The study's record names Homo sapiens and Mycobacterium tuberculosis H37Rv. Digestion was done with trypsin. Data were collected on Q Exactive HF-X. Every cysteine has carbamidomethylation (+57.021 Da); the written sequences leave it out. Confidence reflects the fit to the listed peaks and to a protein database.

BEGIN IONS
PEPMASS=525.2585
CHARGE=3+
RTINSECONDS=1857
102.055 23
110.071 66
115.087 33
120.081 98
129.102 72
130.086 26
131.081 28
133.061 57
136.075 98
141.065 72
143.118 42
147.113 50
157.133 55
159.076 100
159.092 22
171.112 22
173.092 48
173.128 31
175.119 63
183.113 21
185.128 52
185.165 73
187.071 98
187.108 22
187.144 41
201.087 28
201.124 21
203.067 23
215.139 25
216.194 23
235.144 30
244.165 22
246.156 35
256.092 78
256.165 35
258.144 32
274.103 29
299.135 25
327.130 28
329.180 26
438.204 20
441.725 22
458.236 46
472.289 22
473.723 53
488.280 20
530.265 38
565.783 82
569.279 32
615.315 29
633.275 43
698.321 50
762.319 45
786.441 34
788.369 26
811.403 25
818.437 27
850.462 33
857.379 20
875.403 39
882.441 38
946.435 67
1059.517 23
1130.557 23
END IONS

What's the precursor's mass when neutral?
1572.754 Da, calculated as (m/z − 1.00728) × 3.

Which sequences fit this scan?
- ADSAVALALEHM(ox)SSR | 0.99

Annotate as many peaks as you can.
159.076: a2+
187.071: b2+
565.783: y10++
256.092: b3-H2O+
946.435: y8+
110.071: imm. H
175.119: y1+
473.723: y8++
698.321: y6-CH4SO+
762.319: y6+
633.275: y5+
875.403: y7+
882.441: y8-CH4SO+
530.265: y9++
256.165: internal-ALA
258.144: internal-SAV
569.279: y5-CH4SO+
615.315: y11++
274.103: b3+
327.130: b4-H2O+
329.180: internal-SAVA
811.403: y7-CH4SO+
1059.517: y9+
102.055: imm. E
1130.557: y10+
441.725: y8-CH4SO++
438.204: y7++

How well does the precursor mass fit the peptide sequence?
Compared with the calculated m/z (525.2595), the error amounts to -1.9 ppm.

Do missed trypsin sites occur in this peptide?
Missed cleavages: none.

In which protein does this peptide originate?
Acid phosphatase (gpm2, Q6MWZ7, Mycobacterium tuberculosis), residues 126 to 140.